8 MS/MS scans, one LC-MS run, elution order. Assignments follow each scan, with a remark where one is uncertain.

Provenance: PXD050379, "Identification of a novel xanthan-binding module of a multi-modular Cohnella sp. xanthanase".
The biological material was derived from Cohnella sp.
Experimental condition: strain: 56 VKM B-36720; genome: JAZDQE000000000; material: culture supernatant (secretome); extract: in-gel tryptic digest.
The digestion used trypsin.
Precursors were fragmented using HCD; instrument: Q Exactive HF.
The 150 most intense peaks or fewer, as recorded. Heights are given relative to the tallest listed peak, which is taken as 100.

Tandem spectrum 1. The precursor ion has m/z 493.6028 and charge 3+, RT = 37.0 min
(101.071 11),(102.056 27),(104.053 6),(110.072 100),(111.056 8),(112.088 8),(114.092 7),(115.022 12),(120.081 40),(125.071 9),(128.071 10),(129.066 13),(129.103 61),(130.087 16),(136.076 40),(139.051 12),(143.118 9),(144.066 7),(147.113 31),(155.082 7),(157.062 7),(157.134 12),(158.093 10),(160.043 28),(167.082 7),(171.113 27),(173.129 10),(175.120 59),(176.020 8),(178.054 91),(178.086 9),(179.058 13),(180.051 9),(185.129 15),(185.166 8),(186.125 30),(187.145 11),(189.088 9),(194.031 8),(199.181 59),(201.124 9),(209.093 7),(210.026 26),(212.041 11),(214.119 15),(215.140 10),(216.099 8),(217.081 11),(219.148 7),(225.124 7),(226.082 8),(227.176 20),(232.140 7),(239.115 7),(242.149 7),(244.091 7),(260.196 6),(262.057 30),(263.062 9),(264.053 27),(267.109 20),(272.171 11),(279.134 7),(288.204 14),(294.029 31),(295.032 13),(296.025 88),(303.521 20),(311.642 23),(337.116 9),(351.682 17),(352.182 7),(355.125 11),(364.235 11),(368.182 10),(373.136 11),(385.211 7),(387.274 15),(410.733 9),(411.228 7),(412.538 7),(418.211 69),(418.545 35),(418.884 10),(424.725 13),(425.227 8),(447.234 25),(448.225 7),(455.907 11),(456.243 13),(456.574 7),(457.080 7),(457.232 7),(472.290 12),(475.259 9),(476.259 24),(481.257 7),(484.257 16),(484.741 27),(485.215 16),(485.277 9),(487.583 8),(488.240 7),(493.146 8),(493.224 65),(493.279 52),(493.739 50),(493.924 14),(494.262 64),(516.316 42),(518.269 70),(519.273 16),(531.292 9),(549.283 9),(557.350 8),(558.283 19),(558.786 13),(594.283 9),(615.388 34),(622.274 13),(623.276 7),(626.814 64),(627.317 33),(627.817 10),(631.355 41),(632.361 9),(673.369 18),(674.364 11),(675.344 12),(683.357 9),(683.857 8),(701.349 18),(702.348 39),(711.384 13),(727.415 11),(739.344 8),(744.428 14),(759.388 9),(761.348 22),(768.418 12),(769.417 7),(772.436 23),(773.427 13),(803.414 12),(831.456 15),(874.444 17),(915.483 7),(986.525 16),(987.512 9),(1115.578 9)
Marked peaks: no assignments
Candidate: no confident match

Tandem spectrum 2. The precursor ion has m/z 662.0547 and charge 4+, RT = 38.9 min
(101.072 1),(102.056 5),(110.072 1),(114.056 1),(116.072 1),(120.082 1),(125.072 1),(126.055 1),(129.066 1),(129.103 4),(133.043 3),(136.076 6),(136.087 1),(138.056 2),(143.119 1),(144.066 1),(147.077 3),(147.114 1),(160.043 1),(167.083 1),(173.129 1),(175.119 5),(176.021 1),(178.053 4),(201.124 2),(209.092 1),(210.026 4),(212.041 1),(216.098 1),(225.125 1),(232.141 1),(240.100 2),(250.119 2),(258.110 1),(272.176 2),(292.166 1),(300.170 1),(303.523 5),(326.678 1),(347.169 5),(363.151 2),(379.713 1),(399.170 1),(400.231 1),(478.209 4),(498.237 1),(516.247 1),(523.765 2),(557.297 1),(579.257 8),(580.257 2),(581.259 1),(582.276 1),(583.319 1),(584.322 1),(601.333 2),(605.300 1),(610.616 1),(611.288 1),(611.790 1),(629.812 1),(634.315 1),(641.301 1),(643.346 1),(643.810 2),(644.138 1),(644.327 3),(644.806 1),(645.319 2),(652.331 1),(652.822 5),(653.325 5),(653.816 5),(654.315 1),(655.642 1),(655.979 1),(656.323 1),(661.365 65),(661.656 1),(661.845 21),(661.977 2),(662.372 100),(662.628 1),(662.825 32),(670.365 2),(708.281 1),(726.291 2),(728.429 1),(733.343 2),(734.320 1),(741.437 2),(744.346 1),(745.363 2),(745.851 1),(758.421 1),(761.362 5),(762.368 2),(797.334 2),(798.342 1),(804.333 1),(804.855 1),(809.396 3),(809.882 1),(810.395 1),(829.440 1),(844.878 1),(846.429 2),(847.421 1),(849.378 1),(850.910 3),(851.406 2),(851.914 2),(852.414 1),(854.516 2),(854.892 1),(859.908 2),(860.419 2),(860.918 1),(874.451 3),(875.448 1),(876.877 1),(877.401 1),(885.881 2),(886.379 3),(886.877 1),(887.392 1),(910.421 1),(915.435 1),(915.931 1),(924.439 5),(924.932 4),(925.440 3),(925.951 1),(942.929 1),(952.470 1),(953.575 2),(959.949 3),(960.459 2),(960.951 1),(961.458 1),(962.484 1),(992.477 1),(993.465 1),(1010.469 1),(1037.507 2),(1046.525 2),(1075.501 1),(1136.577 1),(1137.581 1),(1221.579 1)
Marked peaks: 101.072 [imm(Q)]; 102.056 [imm(E)]; 110.072 [imm(H)]; 133.043 [imm(C(cam))]; 136.076 [imm(Y)]; 175.119 [y1]; 292.166 [b5-H2O²⁺]; 347.169 [y3]; 399.170 [y7²⁺]; 478.209 [y4]; 579.257 [y5]; 580.257 [y5 iso1]; 581.259 [y5 iso2]; 583.319 [b5-H2O]; 584.322 [b5-H2O iso1]; 601.333 [b5]; 708.281 [y6-H2O]; 726.291 [y6]; 744.346 [b6-NH3]; 745.363 [b12²⁺]; 761.362 [b6]; 762.368 [b6 iso1]; 797.334 [y7]; 798.342 [y7 iso1]; 804.333 [y14²⁺]; 809.396 [b13²⁺]; 850.910 [b14-H2O²⁺]; 851.406 [b14-H2O²⁺ iso1]; 851.914 [b14-H2O²⁺ iso2]; 852.414 [b14-H2O²⁺ iso3]; 859.908 [b14²⁺]; 874.451 [b7]; 875.448 [b7 iso1]; 876.877 [y15-H2O²⁺]; 885.881 [y15²⁺]; 886.379 [y15²⁺ iso1]; 886.877 [y15²⁺ iso2]; 915.435 [b15-H2O²⁺]; 915.931 [b15-H2O²⁺ iso1]; 924.439 [b15²⁺]; 959.949 [b16²⁺]; 960.459 [b16²⁺ iso1]; 1037.507 [b8]; 1075.501 [b18-NH3²⁺]; 1136.577 [b9]; 1137.581 [b9 iso1]
Candidate: RLETTC[Carbamidomethyl]IYVTHDQTEAM[Oxidation]TMGDR selected as M+1 (prob. 99%)

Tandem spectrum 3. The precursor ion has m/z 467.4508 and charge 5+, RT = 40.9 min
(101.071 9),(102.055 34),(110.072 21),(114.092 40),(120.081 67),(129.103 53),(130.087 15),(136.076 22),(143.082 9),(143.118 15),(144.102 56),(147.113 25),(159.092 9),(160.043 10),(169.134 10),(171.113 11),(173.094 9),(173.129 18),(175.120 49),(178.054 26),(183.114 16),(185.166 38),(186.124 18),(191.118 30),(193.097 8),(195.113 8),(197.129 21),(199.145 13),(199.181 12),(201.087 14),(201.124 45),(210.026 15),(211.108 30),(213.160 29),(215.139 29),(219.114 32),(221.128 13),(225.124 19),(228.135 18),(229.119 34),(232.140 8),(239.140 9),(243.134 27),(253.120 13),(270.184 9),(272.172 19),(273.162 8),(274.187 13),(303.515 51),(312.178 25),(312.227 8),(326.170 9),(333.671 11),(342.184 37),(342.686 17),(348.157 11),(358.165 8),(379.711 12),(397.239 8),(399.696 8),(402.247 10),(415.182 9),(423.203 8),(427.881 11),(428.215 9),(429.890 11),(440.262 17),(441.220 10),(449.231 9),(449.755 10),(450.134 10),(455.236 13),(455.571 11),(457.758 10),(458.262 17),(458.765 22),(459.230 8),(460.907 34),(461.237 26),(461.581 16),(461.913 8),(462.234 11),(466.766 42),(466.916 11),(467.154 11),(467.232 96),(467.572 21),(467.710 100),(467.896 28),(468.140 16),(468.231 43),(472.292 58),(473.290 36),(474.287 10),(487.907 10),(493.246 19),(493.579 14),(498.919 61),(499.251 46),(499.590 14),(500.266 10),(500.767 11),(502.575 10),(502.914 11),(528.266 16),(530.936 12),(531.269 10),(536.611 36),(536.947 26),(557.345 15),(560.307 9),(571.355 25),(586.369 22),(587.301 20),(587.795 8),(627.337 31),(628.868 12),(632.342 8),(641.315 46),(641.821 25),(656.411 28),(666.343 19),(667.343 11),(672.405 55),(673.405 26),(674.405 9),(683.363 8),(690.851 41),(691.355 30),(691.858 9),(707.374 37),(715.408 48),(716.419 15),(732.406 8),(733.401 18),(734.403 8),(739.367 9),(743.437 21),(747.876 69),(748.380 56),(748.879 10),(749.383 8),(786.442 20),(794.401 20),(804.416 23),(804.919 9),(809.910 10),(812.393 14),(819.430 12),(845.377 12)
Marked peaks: no assignments
Candidate: no reliable match

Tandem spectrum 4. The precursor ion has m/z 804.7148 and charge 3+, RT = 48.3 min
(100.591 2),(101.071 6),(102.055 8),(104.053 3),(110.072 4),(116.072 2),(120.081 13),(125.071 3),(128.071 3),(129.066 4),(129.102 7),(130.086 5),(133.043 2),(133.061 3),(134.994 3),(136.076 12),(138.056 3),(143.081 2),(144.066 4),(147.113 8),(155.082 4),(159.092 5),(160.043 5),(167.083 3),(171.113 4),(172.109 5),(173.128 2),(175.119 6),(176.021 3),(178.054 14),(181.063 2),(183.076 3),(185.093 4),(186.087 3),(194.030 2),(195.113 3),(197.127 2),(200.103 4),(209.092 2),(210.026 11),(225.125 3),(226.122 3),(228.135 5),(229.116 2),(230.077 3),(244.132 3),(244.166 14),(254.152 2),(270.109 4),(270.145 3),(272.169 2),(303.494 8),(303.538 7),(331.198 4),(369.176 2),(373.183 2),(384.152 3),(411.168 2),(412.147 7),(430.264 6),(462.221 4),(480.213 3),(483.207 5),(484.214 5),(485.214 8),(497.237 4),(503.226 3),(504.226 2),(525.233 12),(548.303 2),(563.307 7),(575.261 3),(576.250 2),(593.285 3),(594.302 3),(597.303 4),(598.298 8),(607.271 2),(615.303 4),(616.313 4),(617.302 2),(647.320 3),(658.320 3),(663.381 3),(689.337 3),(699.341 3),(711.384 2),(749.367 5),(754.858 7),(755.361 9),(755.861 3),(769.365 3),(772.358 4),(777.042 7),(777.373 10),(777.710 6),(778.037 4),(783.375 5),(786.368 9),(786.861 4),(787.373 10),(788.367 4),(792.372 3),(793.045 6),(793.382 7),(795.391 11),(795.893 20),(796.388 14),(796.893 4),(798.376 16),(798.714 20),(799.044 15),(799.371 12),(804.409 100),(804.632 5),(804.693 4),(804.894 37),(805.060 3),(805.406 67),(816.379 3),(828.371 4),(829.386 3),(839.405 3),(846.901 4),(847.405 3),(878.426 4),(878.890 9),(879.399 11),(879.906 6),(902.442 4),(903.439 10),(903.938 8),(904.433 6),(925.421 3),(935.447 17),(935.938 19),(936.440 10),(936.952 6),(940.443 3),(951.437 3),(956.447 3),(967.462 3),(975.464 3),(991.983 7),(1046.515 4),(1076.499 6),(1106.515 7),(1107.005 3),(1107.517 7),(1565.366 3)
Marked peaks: 101.071 [a1]; 104.053 [imm(M)]; 129.102 [y1-H2O]; 130.086 [y1-NH3]; 136.076 [imm(Y)]; 147.113 [y1]; 172.109 [a2]; 183.076 [b2-NH3]; 200.103 [b2]; 244.166 [y2]; 331.198 [y3]; 411.168 [b4-H2O]; 412.147 [b4-NH3]; 430.264 [y4]; 525.233 [b5-NH3]; 658.320 [y6-H2O]; 754.858 [y13²⁺]; 755.361 [y13²⁺ iso1]; 755.861 [y13²⁺ iso2]; 798.376 [p-H2O³⁺]; 798.714 [p-H2O³⁺ iso1]; 799.044 [p-H2O³⁺ iso2]; 828.371 [y14²⁺]; 839.405 [y7]; 846.901 [y15-CH4SO²⁺]; 847.405 [y15-CH4SO²⁺ iso1]; 878.890 [y15²⁺]; 879.399 [y15²⁺ iso1]; 879.906 [y15²⁺ iso2]; 903.439 [b8]; 925.421 [b16-NH3²⁺]; 935.447 [y16²⁺]; 991.983 [y17²⁺]; 1106.515 [y19²⁺]
Candidate: QADNILTM[Oxidation]PSDRVDYMDVSPK selected as M+1 (prob. 80%); else Q[Deamidated]ADNILTM[Oxidation]PSDRVDYMDVSPK (prob. 10%); else QADN[Deamidated]ILTM[Oxidation]PSDRVDYMDVSPK (prob. 10%)
The extra dalton could be deamidation or an isotope peak.

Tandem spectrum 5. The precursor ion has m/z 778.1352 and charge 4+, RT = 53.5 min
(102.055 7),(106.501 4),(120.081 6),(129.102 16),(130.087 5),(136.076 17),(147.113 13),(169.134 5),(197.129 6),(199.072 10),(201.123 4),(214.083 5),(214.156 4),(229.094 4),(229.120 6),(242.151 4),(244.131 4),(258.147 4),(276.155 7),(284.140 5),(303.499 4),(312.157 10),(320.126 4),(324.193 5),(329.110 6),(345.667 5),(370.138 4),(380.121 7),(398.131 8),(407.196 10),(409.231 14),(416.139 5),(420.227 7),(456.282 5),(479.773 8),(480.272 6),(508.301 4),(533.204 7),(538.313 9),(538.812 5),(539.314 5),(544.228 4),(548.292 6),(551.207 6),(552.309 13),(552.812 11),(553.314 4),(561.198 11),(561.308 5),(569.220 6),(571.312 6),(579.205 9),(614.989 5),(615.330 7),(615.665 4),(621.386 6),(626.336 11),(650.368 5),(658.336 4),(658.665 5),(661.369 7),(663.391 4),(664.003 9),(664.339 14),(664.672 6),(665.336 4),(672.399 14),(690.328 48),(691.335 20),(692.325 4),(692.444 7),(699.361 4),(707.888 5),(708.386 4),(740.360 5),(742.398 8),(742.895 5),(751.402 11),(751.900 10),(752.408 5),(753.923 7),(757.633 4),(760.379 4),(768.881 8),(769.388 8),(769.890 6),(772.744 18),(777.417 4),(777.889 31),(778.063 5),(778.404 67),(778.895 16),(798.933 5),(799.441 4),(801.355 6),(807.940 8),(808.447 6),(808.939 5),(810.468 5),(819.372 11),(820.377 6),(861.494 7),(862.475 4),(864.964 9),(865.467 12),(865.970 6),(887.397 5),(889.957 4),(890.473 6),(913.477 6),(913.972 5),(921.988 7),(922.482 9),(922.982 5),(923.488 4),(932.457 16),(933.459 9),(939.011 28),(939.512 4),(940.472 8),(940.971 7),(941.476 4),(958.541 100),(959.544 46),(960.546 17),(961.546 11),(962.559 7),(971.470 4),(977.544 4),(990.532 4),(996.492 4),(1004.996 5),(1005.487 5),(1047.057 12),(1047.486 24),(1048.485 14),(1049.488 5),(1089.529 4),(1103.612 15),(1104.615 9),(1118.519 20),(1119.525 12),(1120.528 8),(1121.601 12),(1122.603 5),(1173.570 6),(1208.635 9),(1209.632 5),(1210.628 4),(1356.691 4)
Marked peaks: 102.055 [imm(E)]; 129.102 [y1-H2O]; 130.087 [y1-NH3]; 136.076 [imm(Y)]; 147.113 [y1]; 244.131 [b2]; 258.147 [y2-H2O]; 276.155 [y2]; 320.126 [internal TM[Oxidation]A]; 345.667 [y5²⁺]; 407.196 [y3]; 420.227 [internal KYQ]; 456.282 [b4]; 552.309 [b9²⁺]; 552.812 [b9²⁺ iso1]; 553.314 [b9²⁺ iso2]; 571.312 [b5]; 690.328 [y5]; 691.335 [y5 iso1]; 801.355 [y6-H2O]; 819.372 [y6]; 820.377 [y6 iso1]; 862.475 [b7]; 932.457 [y7]; 933.459 [y7 iso1]; 990.532 [b8]; 1047.486 [y8]; 1048.485 [y8 iso1]; 1049.488 [y8 iso2]; 1103.612 [b9]; 1104.615 [b9 iso1]; 1118.519 [y9]; 1119.525 [y9 iso1]; 1120.528 [y9 iso2]
Candidate: KDIVDKYQIPIDSIN[Deamidated]TM[Oxidation]ADLEPWMEK (prob. 80%); else KDIVDKYQIPIDSINTM[Oxidation]ADLEPWMEK selected as M+1 (prob. 10%)
The extra dalton could be deamidation or an isotope peak.

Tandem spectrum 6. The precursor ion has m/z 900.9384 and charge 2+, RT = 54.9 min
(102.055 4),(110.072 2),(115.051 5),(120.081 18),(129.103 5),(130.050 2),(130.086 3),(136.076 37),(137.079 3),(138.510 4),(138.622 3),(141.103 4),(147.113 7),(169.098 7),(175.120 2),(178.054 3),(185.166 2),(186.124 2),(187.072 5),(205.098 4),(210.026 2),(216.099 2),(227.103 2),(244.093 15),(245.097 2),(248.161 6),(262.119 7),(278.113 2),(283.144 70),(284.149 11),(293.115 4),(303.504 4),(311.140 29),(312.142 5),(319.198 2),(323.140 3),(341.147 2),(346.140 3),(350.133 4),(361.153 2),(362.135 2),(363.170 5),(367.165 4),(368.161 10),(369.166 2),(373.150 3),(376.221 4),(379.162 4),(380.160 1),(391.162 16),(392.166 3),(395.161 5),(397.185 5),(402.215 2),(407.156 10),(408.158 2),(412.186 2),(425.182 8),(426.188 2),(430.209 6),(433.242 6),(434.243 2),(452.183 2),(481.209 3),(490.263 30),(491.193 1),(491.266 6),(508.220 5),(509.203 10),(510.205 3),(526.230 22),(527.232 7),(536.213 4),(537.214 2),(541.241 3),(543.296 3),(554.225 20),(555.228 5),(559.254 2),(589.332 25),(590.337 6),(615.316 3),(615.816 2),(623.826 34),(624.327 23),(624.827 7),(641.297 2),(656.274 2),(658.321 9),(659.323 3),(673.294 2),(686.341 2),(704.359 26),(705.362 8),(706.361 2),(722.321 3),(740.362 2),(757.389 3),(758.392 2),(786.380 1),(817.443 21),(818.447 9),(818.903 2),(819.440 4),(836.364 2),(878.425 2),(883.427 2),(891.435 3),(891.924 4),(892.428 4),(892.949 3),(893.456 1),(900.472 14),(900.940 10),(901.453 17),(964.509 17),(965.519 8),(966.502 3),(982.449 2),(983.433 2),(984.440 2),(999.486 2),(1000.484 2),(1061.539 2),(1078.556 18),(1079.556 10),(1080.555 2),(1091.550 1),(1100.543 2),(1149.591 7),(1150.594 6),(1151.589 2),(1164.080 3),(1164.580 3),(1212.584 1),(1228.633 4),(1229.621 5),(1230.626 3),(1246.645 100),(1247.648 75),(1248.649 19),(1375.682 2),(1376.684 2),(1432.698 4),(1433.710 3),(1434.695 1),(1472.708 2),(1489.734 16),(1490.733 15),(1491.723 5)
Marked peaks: 102.055 [imm(E)]; 115.051 [internal GG]; 120.081 [imm(F)]; 129.103 [y1-H2O]; 130.086 [y1-NH3]; 136.076 [imm(Y)]; 137.079 [imm(Y) iso1]; 141.103 [internal PA-CO]; 147.113 [y1]; 169.098 [internal PA]; 187.072 [internal GE]; 205.098 [internal FG]; 227.103 [internal EP]; 244.093 [internal GGE]; 245.097 [internal GGE iso1]; 248.161 [y2]; 262.119 [internal NF]; 283.144 [a2]; 284.149 [a2 iso1]; 311.140 [b2]; 312.142 [b2 iso1]; 319.198 [y3]; 341.147 [internal GGEP]; 368.161 [b3]; 369.166 [b3 iso1]; 376.221 [y4]; 391.162 [internal FGGE]; 392.166 [internal FGGE iso1]; 397.185 [a4]; 412.186 [internal EPAN]; 425.182 [b4]; 426.188 [b4 iso1]; 430.209 [internal PANF]; 433.242 [y5]; 434.243 [y5 iso1]; 490.263 [y6]; 491.266 [y6 iso1]; 526.230 [a5]; 527.232 [a5 iso1]; 536.213 [b5-H2O]; 537.214 [b5-H2O iso1]; 543.296 [internal PANFL]; 554.225 [b5]; 555.228 [b5 iso1]; 589.332 [y7]; 590.337 [y7 iso1]; 615.316 [y13-NH3²⁺]; 615.816 [y13-NH3²⁺ iso1]; 623.826 [y13²⁺]; 624.327 [y13²⁺ iso1]; 624.827 [y13²⁺ iso2]; 658.321 [internal PANFLD]; 659.323 [internal PANFLD iso1]; 704.359 [y8]; 705.362 [y8 iso1]; 706.361 [y8 iso2]; 722.321 [b7]; 817.443 [y9]; 818.447 [y9 iso1]; 818.903 [y17²⁺]; 836.364 [b8]; 891.435 [p-H2O²⁺]; 891.924 [p-NH3²⁺]; 892.428 [p-NH3²⁺ iso1]; 964.509 [y10]; 965.519 [y10 iso1]; 983.433 [b9]; 984.440 [b9 iso1]; 1078.556 [y11]; 1079.556 [y11 iso1]; 1080.555 [y11 iso2]; 1149.591 [y12]; 1150.594 [y12 iso1]; 1151.589 [y12 iso2]; 1228.633 [y13-H2O]; 1229.621 [y13-NH3]; 1230.626 [y13-NH3 iso1]; 1246.645 [y13]; 1247.648 [y13 iso1]; 1248.649 [y13 iso2]; 1375.682 [y14]; 1376.684 [y14 iso1]; 1432.698 [y15]; 1433.710 [y15 iso1]; 1472.708 [y16-NH3]; 1489.734 [y16]; 1490.733 [y16 iso1]
Candidate: YFGGEPANFLDVGGGATK selected as M+1 (prob. 99%)

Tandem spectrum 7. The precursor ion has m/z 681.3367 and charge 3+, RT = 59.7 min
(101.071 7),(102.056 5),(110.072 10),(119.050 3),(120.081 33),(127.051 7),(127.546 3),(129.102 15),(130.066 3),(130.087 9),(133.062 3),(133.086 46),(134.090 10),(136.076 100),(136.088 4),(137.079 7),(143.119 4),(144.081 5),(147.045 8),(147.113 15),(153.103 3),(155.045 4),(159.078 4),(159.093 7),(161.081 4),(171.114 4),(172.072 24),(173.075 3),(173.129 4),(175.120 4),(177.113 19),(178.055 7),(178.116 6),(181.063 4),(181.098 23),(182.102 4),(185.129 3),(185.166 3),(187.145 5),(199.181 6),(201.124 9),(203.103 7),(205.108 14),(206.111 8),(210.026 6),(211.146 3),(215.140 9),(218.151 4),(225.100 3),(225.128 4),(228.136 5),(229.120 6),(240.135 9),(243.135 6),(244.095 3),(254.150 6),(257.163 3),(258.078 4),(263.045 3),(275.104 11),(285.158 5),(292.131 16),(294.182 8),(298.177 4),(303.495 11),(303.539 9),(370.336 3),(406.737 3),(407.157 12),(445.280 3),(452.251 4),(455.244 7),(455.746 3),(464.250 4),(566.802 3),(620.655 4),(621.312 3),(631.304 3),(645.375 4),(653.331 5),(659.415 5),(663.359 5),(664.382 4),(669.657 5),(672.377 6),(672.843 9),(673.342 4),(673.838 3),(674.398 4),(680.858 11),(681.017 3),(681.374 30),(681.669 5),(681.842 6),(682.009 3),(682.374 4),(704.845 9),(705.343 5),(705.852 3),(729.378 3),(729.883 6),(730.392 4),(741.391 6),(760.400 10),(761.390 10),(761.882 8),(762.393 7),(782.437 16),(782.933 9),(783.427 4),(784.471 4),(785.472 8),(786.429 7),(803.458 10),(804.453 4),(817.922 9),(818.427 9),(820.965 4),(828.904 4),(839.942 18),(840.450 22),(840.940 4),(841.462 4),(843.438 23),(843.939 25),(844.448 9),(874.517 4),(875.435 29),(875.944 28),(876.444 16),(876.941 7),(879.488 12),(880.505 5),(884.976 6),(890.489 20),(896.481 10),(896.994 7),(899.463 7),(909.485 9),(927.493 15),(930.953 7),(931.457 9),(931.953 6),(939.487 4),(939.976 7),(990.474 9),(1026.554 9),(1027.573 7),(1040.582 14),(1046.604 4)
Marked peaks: 101.071 [imm(Q)]; 120.081 [imm(F)]; 129.102 [y1-H2O]; 130.087 [y1-NH3]; 136.076 [imm(Y)]; 137.079 [imm(Y) iso1]; 147.113 [y1]; 275.104 [b2-NH3]; 292.131 [b2]; 294.182 [y2]; 407.157 [b3]; 631.304 [y10²⁺]; 672.843 [y11-CH4SO²⁺]; 673.342 [y11-CH4SO²⁺ iso1]; 673.838 [y11-CH4SO²⁺ iso2]; 704.845 [y11²⁺]; 705.343 [y11²⁺ iso1]; 761.390 [y12²⁺]; 817.922 [y13²⁺]; 818.427 [y13²⁺ iso1]; 843.438 [y14-CH4SO²⁺]; 843.939 [y14-CH4SO²⁺ iso1]; 844.448 [y14-CH4SO²⁺ iso2]; 875.435 [y14²⁺]; 875.944 [y14²⁺ iso1]; 876.444 [y14²⁺ iso2]; 876.941 [y14²⁺ iso3]; 930.953 [y15-NH3²⁺]; 931.457 [y15-NH3²⁺ iso1]; 931.953 [y15-NH3²⁺ iso2]; 939.487 [y15²⁺]; 990.474 [y8]
Candidate: YQDLIFRDPGFM[Oxidation]TFFK selected as M+1 (prob. 70%); else YQDLIFRDP[Oxidation]GFMTFFK selected as M+1 (prob. 20%)
These differ only in where the modification sits.

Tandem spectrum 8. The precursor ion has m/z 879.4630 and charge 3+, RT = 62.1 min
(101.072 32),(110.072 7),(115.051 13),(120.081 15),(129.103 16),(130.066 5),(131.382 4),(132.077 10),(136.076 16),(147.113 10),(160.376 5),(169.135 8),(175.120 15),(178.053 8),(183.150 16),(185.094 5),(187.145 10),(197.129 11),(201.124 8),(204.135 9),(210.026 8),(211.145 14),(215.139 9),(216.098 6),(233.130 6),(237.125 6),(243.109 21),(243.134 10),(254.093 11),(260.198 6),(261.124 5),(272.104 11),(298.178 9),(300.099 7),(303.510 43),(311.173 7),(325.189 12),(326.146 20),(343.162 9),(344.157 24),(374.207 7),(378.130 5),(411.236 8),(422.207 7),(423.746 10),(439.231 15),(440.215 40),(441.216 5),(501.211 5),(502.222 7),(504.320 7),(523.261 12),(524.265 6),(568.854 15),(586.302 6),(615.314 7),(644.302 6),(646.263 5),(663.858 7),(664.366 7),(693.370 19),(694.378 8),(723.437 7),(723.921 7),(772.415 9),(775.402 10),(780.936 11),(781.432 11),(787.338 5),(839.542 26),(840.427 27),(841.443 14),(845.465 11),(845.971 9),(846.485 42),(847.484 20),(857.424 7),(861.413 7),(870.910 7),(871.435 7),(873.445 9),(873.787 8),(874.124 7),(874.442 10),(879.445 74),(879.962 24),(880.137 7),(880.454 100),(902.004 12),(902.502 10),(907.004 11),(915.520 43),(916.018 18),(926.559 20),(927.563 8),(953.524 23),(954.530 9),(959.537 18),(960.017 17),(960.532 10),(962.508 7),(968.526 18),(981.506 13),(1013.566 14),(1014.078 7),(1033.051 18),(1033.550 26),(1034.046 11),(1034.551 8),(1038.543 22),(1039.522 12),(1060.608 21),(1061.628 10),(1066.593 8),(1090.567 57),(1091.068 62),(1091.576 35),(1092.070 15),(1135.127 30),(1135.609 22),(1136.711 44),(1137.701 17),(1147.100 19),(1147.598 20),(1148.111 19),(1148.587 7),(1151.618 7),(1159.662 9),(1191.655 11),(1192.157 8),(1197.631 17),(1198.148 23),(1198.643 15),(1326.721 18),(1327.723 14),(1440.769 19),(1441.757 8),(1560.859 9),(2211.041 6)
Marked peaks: 101.072 [imm(Q)]; 115.051 [b2]; 120.081 [imm(F)]; 175.120 [y1]; 243.109 [b3]; 326.146 [b4-H2O]; 344.157 [b4]; 378.130 [internal DFD]; 423.746 [y7²⁺]; 439.231 [b5-H2O]; 440.215 [b5-NH3]; 441.216 [b5-NH3 iso1]; 723.437 [y13²⁺]; 772.415 [y14-NH3²⁺]; 780.936 [y14²⁺]; 781.432 [y14²⁺ iso1]; 841.443 [y22³⁺]; 845.465 [y15²⁺]; 845.971 [y15²⁺ iso1]; 846.485 [y7]; 847.484 [y7 iso1]; 873.445 [p-H2O³⁺]; 873.787 [p-H2O³⁺ iso1]; 874.124 [p-H2O³⁺ iso2]; 902.004 [y16²⁺]; 902.502 [y16²⁺ iso1]; 959.537 [y17²⁺]; 1033.051 [y18²⁺]; 1033.550 [y18²⁺ iso1]; 1034.046 [y18²⁺ iso2]; 1034.551 [y18²⁺ iso3]; 1060.608 [y9]; 1090.567 [y19²⁺]; 1091.068 [y19²⁺ iso1]; 1091.576 [y19²⁺ iso2]; 1092.070 [y19²⁺ iso3]; 1147.100 [y20²⁺]; 1147.598 [y20²⁺ iso1]; 1159.662 [y10]; 1197.631 [y21²⁺]; 1560.859 [y14]
Candidate: GGQTIDFDLEN[Deamidated]GTKVTLPIFNTVR (prob. 85%)